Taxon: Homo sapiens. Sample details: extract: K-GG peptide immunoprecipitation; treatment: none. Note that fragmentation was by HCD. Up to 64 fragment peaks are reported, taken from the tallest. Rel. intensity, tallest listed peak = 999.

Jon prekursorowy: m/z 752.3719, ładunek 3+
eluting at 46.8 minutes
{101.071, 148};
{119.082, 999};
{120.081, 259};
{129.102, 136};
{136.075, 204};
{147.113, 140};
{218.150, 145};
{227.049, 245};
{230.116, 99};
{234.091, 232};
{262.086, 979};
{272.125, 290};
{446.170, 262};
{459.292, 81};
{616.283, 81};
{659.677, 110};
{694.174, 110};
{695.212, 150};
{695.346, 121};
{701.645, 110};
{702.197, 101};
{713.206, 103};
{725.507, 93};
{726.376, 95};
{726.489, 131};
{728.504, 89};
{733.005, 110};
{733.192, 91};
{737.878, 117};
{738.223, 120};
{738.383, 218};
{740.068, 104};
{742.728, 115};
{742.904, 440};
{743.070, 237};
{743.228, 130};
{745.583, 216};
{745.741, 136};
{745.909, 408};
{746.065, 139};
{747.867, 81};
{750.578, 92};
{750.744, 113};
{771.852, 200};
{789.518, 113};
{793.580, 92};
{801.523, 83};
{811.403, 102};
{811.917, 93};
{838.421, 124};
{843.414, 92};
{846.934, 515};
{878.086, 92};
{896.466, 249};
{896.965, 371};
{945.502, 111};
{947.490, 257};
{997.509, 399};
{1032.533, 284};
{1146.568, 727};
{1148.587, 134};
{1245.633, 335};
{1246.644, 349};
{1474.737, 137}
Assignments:
b2: 262.086
y11: 1146.568
y16 2+: 846.934
y19 2+: 997.509
y17 2+ isotope: 896.965
y12 isotope: 1246.644
y12: 1245.633
b4-H2O: 446.170
immonium F: 120.081
y17 2+: 896.466
a2: 234.091
y14: 1474.737
y16-NH3 2+: 838.421
y14 2+: 737.878
y15 2+: 811.403
b6-H2O: 616.283
Sequence: TC[Carbamidomethyl]TTVAFTQVN[Deamidated]SEDKGALAKL
Chance of being right: 60%
Alternative assignments: none